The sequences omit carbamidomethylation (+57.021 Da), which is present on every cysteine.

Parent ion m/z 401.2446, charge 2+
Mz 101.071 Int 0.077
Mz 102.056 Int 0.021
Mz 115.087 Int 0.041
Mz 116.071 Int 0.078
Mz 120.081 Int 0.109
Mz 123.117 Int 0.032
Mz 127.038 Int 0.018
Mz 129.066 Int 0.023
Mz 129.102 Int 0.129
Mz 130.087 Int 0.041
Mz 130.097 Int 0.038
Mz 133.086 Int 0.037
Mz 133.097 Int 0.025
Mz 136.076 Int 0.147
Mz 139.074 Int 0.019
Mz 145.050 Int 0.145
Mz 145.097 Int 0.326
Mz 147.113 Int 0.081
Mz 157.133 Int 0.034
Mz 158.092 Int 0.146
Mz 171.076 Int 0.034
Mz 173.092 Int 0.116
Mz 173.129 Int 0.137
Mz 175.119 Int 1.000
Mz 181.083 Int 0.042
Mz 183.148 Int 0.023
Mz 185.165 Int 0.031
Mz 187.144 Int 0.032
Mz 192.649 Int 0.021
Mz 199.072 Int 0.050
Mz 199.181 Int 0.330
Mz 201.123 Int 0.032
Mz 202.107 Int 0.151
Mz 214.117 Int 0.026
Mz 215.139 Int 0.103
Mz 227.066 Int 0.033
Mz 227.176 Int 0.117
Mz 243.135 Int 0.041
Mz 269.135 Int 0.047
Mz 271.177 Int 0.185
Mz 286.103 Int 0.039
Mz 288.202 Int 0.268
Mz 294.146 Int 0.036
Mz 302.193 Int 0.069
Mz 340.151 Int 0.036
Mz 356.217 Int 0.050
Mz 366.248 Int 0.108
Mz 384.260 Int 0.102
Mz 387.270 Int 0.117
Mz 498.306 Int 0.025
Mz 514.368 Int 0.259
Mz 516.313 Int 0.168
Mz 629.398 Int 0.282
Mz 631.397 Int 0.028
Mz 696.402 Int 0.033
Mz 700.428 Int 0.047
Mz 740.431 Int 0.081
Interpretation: TALELVR - 98%
Intensity explained: 39%
Protein: FAD dependent oxidoreductase domain-containing protein (PHATRDRAFT_43271, B7FR71)
Order not shown by the fragments: L5-V6
Assignments:
m/z 102.06: imm E
m/z 145.10: a2
m/z 158.09: y1-NH3
m/z 173.09: b2
m/z 175.12: y1
m/z 356.22: internal LEL
m/z 387.27: y3
m/z 498.31: y4-H2O
m/z 516.31: y4
m/z 629.40: y5
m/z 700.43: y6

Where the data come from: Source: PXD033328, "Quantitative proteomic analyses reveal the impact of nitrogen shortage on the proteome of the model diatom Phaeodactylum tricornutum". The sample originates from Phaeodactylum tricornutum. Sample details: strain: Pt1 CCMP2561; material: cells; time: 7 days. The proteins had been digested by trypsin. Instrument used: Q Exactive HF. Fragmentation used: HCD.